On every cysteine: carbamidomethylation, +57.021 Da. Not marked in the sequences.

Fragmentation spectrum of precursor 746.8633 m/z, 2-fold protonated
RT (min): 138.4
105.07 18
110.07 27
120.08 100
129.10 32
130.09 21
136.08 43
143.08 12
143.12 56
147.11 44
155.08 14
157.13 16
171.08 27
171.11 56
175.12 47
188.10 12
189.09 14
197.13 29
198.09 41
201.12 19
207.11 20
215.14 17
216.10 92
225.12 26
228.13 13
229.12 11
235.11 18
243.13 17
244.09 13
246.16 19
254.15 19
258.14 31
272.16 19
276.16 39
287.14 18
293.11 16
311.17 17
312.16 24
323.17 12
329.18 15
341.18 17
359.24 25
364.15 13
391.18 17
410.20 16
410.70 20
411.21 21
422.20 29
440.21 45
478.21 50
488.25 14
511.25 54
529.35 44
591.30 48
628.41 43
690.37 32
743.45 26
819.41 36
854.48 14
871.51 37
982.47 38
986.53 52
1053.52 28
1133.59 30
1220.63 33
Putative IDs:
* [Gln->pyro-Glu]-QISQAYEVLSDEK [very high]
Modified residues: cyclisation to pyroglutamate on the N-terminus; Monoisotopic mass: 1491.7093 Da; Error: +1.8 ppm; Intensity explained: 40%; Cleavages seen: 11 of 12; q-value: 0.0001; Protein match: DNaJ domain (Prokaryotic heat shock protein) (dnj-12, O45502); Observed mass: 1491.712 Da; Order not shown by the fragments: Q1-I2
Explained peaks: 511.25 b5, 478.21 y4, 591.30 y5, 440.21 b4, 147.11 y1, 136.08 imm(Y), 276.16 y2, 982.47 y8, 819.41 y7, 129.10 y1-H2O, 690.37 y6, 258.14 y2-H2O, 197.13 a2, 422.20 b4-H2O, 1053.52 y9, 225.12 b2, 312.16 b3, 130.09 y1-NH3, 207.11 b2-H2O, 287.14 SQA internal, 391.18 y3, 311.17 ISQ-H2O internal, 329.18 ISQ internal, 364.15 AYE internal

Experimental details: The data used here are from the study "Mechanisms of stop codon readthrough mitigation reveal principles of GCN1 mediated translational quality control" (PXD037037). Species in the dataset: Caenorhabditis elegans and Homo sapiens. The protease here was trypsin. Instrument used: Q Exactive HF. Fragmentation used: HCD.